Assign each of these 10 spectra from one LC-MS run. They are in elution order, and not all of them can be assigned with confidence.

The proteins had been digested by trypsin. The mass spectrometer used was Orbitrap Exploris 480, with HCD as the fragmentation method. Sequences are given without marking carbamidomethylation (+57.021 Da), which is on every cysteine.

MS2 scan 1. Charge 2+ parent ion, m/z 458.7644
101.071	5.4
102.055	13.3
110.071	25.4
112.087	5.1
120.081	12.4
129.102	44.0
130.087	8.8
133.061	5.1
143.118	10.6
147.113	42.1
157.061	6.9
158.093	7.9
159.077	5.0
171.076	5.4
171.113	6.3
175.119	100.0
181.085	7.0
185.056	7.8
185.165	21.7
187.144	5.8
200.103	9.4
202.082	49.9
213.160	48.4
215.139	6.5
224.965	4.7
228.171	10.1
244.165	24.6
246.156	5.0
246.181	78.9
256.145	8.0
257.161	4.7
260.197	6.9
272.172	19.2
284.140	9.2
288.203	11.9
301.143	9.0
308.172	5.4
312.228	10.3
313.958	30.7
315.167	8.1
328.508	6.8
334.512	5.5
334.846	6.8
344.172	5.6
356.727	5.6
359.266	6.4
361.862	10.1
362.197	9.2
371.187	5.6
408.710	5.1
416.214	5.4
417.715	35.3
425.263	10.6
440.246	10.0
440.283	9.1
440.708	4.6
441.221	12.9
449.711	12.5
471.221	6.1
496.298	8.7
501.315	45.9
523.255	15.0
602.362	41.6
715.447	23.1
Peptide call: SNITPTRK
Confidence in the match: probable, 95%
Molecular formula: C38H69N13O13
Precursor neutral mass: 915.514 Da
Fragment assignments: immonium R-NH3 at 112.087, y1-H2O at 129.102, y1-NH3 at 130.087, y1 at 147.113, b2-NH3 at 185.056, b2 at 202.082, b3 at 315.167, b4 at 416.214, y4 at 501.315, y5 at 602.362, y6 at 715.447

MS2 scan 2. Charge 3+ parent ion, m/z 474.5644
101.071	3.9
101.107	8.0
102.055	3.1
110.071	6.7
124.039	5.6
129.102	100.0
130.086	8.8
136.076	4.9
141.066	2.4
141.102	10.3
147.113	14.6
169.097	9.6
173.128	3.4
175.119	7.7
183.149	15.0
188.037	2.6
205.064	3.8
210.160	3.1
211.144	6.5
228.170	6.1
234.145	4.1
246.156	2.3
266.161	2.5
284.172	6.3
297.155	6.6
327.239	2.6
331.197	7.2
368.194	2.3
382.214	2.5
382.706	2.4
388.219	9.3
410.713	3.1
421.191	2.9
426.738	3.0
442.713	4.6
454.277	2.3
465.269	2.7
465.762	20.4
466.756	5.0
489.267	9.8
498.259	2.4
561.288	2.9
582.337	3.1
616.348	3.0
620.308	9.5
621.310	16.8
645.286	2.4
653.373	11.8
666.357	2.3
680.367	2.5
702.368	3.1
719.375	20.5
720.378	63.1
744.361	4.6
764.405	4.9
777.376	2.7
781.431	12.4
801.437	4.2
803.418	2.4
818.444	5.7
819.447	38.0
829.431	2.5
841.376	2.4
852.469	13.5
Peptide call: KSVHEPM(+15.99)ETGYK
Confidence in the match: possible, 55%
Precursor neutral mass: 1420.671 Da
Fragment assignments: a1 at 101.107, immonium E at 102.055, immonium H at 110.071, y1-H2O at 129.102, y1-NH3 at 130.086, immonium Y at 136.076, y1 at 147.113, y7(2+) at 421.191, y7-CH4SO at 777.376, y7 at 841.376
Apparently also in the isolation window: KVVMTGPSK (2+), giving b2 at 228.170, y2 at 234.145, b3 at 327.239, y3 at 331.197, y4 at 388.219, y5 at 489.267, b6 at 616.348, y6 at 620.308, y7 at 719.375, y8 at 818.444

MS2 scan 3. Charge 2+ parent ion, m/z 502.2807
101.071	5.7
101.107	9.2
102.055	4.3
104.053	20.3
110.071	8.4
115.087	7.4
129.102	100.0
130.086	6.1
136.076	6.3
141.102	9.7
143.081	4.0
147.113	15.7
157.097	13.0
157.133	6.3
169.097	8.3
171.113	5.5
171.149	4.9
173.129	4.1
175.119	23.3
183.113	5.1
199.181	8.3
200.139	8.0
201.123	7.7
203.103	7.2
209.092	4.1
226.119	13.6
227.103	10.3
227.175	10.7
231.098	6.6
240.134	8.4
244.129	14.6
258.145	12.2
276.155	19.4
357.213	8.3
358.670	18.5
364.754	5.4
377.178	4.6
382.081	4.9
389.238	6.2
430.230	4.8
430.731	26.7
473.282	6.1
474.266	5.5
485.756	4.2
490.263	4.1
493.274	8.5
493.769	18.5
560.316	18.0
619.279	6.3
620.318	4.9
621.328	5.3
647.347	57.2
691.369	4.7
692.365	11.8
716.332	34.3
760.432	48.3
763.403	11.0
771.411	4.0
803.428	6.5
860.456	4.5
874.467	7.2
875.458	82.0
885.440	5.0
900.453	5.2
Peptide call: KDISSANLR
Confidence in the match: confident, 99%
Molecular formula: C41H74N14O15
Precursor neutral mass: 1002.547 Da
Fragment assignments: a1 at 101.107, y1 at 175.119, b2-H2O at 226.119, b2-NH3 at 227.103, b2 at 244.129, b3 at 357.213, y4 at 473.282, precursor-H2O(2+) at 493.274, precursor-NH3(2+) at 493.769, y5 at 560.316, y6 at 647.347, y7 at 760.432, y8 at 875.458

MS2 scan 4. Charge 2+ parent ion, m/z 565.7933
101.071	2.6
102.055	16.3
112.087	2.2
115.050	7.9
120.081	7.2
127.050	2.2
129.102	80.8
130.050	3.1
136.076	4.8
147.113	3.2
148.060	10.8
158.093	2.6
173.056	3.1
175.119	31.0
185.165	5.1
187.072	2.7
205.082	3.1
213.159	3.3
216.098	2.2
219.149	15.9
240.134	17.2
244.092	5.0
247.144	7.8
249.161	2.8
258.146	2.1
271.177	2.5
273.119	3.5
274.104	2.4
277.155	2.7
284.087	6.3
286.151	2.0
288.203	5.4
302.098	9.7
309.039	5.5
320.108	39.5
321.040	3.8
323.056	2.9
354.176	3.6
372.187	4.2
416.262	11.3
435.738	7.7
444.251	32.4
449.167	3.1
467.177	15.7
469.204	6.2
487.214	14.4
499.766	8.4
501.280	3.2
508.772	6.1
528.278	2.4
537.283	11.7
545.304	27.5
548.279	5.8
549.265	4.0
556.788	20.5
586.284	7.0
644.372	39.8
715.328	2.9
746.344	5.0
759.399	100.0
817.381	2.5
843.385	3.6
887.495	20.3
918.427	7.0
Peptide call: GGEKDVEQIR
Confidence in the match: confident, 99%
Molecular formula: C46H79N15O18
Precursor neutral mass: 1129.572 Da
Fragment assignments: immonium Q at 101.071, immonium E at 102.055, immonium R-NH3 at 112.087, b2 at 115.050, y1-NH3 at 158.093, y1 at 175.119, int GE at 187.072, a3 at 216.098, int EK-H2O at 240.134, b3 at 244.092, int EK at 258.146, y2-NH3 at 271.177, y2 at 288.203, b4-H2O at 354.176, b4 at 372.187, y3 at 416.262, y7-NH3(2+) at 435.738, y7(2+) at 444.251, b5-H2O at 469.204, b5 at 487.214, y8-H2O(2+) at 499.766, y8(2+) at 508.772, y4-NH3 at 528.278, y9(2+) at 537.283, y4 at 545.304, precursor-H2O(2+) at 556.788, b6 at 586.284, y5 at 644.372, b7 at 715.328, y6 at 759.399, b8 at 843.385, y7 at 887.495

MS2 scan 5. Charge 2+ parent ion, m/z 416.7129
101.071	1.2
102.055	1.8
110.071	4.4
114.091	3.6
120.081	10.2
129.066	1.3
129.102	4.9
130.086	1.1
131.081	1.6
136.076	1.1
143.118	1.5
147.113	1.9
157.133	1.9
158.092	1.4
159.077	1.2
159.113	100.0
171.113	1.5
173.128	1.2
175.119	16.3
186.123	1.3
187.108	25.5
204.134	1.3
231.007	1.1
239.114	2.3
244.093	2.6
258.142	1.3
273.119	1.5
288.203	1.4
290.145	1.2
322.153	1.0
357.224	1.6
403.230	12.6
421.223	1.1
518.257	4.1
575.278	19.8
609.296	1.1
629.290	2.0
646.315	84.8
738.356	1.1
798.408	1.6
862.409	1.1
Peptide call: SVAGDLDR
Confidence in the match: confident, 99%
Molecular formula: C33H57N11O14
Precursor neutral mass: 831.411 Da
Fragment assignments: int AG-CO at 101.071, int AG at 129.066, int VA-CO at 143.118, y1-NH3 at 158.092, a2 at 159.113, int VA at 171.113, y1 at 175.119, b2 at 187.108, int AGD at 244.093, b3 at 258.142, y2-NH3 at 273.119, y2 at 290.145, y3 at 403.230, y4 at 518.257, y5 at 575.278, y6-NH3 at 629.290, y6 at 646.315

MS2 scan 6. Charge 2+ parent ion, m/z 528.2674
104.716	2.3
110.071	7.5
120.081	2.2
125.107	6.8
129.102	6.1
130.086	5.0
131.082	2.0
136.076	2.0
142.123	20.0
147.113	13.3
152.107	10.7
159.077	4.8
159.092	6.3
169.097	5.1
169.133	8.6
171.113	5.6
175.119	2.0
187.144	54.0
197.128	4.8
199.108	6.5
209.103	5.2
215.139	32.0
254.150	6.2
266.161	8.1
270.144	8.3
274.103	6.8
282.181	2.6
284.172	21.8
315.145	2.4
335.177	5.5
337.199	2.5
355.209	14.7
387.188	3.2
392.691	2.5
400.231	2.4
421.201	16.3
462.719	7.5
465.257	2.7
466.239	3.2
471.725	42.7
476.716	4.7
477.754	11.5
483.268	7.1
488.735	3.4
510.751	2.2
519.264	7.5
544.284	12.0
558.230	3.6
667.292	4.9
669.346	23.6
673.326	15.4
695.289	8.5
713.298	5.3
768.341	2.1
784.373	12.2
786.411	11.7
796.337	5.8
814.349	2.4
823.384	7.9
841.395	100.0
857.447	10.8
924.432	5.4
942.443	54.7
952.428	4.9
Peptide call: LTGDWQAHK
Confidence in the match: confident, 99%
Molecular formula: C47H70N14O14
Precursor neutral mass: 1054.520 Da
Fragment assignments: immonium H at 110.071, y1-H2O at 129.102, y1-NH3 at 130.086, int TG-CO at 131.082, y1 at 147.113, int TG at 159.077, immonium W at 159.092, a2 at 187.144, b2-H2O at 197.128, int AH at 209.103, b2 at 215.139, b3-H2O at 254.150, y2-H2O at 266.161, int TGD at 274.103, y2 at 284.172, int WQ at 315.145, y5(2+) at 335.177, y3-H2O at 337.199, y3 at 355.209, b4 at 387.188, y6(2+) at 392.691, y7(2+) at 421.201, y8-H2O(2+) at 462.719, y4-H2O at 465.257, y4-NH3 at 466.239, y8(2+) at 471.725, y4 at 483.268, precursor-H2O(2+) at 519.264, y5 at 669.346, y6 at 784.373, y7-H2O at 823.384, y7 at 841.395, y8-H2O at 924.432, y8 at 942.443
Apparently also in the isolation window: TPALEGSPQR (2+), giving y1 at 175.119, b2 at 199.108, b3 at 270.144, y3 at 400.231, y5 at 544.284, y6 at 673.326, y7 at 786.411, y8 at 857.447

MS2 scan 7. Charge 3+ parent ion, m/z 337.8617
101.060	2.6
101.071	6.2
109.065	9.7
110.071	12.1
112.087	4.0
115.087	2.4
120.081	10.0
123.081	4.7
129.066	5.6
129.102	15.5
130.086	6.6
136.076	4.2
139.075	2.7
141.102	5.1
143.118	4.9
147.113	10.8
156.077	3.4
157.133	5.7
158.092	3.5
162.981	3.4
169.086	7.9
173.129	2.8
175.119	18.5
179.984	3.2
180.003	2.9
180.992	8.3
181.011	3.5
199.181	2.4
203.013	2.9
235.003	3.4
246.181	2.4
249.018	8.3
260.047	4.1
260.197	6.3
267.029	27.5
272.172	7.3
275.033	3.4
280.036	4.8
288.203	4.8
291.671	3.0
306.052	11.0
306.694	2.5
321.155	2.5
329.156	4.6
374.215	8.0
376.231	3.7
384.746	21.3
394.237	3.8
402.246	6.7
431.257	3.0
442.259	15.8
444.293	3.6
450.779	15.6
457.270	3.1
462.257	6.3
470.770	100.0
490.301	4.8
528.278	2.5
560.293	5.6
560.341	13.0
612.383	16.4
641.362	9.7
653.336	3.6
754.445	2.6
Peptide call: AGDRPINLR
Confidence in the match: confident, 99%
Molecular formula: C42H74N16O13
Precursor neutral mass: 1010.563 Da
Fragment assignments: a2 at 101.071, immonium R-NH3 at 112.087, b2 at 129.066, y1-NH3 at 158.092, y1 at 175.119, y2 at 288.203, y5(2+) at 306.694, int GDR at 329.156, y6-NH3(2+) at 376.231, y6(2+) at 384.746, y3 at 402.246, y7(2+) at 442.259, y8-NH3(2+) at 462.257, y8(2+) at 470.770, y5 at 612.383

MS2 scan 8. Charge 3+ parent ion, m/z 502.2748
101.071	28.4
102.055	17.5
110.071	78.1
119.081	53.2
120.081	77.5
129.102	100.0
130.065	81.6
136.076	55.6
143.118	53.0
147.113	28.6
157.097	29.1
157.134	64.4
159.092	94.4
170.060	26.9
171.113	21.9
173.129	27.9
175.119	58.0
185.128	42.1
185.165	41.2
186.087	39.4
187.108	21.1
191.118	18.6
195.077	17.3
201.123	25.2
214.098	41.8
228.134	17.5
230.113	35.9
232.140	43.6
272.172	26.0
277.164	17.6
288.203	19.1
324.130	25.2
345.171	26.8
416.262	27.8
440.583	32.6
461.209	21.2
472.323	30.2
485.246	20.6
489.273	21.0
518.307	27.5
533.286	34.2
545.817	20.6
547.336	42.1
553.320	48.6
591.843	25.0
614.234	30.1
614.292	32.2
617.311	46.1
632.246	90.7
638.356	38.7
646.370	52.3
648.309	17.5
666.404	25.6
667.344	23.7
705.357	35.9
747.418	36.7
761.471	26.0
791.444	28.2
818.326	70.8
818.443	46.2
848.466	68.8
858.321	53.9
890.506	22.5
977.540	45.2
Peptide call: TQANLSETLFKPR
Confidence in the match: confident, 99%
Molecular formula: C66H109N19O21
Precursor neutral mass: 1503.803 Da
Fragment assignments: immonium Q at 101.071, immonium E at 102.055, immonium F at 120.081, y1 at 175.119, b2 at 230.113, y2 at 272.172, y8(2+) at 489.273, y9(2+) at 545.817, y4 at 547.336, y11(2+) at 638.356, y6 at 761.471, y7 at 890.506, y8 at 977.540

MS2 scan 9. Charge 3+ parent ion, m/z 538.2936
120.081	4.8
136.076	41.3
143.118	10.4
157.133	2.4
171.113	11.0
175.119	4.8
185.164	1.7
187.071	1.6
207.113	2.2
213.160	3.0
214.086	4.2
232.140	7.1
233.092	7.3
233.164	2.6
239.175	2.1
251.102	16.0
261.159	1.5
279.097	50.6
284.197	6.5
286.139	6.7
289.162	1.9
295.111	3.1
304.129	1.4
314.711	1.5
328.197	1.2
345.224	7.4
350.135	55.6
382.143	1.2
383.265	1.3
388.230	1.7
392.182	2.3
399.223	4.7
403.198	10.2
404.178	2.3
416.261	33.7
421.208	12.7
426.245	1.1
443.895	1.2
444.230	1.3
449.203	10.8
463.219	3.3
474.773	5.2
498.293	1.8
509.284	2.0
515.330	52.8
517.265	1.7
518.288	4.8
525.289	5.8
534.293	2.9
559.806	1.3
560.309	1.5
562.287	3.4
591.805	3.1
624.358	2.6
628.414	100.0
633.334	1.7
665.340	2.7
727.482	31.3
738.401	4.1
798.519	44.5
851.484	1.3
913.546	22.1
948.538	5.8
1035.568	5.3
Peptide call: VAIFM(+15.99)SPLNVHVNR
Confidence in the match: probable, 90%
Molecular formula: C72H117N21O19S
Precursor neutral mass: 1611.859 Da
Fragment assignments: immonium F at 120.081, a2 at 143.118, b2 at 171.113, y1 at 175.119, b3 at 284.197, y2 at 289.162, y3 at 388.230, y7(2+) at 426.245, y11(3+) at 443.895, y11(3+) 13C at 444.230, y8(2+) at 474.773, y9-H2O(2+) at 509.284, y9(2+) at 518.288, y4 at 525.289, y10-CH4SO(2+) at 559.806, y10-CH4SO(2+) 13C at 560.309, y10(2+) at 591.805, y5 at 624.358, y6 at 738.401, y7 at 851.484, y8 at 948.538, y9 at 1035.568
Apparently also in the isolation window: YDAVLVAIGR (2+), giving y2 at 232.140, b2 at 279.097, y3 at 345.224, b3 at 350.135, y4 at 416.261, b4 at 449.203, y5 at 515.330, b5 at 562.287, y6 at 628.414, y7 at 727.482, y8 at 798.519, y9 at 913.546

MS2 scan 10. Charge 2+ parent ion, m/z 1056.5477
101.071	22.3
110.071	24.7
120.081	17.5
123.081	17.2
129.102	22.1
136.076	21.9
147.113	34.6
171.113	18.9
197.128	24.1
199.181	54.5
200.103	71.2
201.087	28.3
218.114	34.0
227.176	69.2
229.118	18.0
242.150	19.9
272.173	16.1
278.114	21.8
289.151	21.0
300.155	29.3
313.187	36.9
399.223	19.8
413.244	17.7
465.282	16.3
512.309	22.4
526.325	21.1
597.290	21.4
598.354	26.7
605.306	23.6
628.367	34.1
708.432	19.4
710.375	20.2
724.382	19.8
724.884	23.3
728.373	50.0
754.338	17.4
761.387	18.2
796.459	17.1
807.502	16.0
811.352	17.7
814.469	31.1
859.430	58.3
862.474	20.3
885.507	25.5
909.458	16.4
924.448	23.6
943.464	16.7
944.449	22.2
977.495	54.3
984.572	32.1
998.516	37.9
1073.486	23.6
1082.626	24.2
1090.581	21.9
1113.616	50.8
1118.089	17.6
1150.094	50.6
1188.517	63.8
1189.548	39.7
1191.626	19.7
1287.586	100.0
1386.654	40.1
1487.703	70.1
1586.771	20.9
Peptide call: ILIGEVTVVDESEPFAHEK
Confidence in the match: confident, 99%
Molecular formula: C95H150N22O32
Precursor neutral mass: 2111.081 Da
Fragment assignments: immonium H at 110.071, immonium F at 120.081, y1-H2O at 129.102, y1 at 147.113, a2 at 199.181, b2 at 227.176, int IGE at 300.155, int IGEV at 399.223, b5 at 526.325, b7-H2O at 708.432, y6 at 728.373, b8-H2O at 807.502, y17(2+) at 943.464, y8 at 944.449, y9 at 1073.486, y10 at 1188.517, y11 at 1287.586, y12 at 1386.654, y13 at 1487.703, y14 at 1586.771